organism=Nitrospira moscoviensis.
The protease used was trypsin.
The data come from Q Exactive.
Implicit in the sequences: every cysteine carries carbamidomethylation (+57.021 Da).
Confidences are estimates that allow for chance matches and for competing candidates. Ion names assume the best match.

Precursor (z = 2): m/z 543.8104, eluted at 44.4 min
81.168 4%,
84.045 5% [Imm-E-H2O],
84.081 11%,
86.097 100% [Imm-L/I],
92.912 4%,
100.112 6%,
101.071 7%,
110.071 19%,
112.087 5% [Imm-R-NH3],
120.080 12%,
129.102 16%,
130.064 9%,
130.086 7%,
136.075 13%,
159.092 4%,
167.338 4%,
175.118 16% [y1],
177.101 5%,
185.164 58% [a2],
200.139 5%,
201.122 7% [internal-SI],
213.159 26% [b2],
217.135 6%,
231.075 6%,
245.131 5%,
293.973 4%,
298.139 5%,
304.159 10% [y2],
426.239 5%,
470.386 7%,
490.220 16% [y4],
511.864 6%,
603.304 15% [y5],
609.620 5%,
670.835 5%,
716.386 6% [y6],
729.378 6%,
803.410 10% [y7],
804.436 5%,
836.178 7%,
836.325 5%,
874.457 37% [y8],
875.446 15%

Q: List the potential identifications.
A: IVASILGEER
Confidence: very strong

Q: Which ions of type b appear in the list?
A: b2.

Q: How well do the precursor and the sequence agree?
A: Error -1.7 ppm vs. calculated m/z 543.8113.

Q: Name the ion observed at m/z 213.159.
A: The signal at m/z 213.159 corresponds to b2, namely the first 2 residues (IV), charge 1+.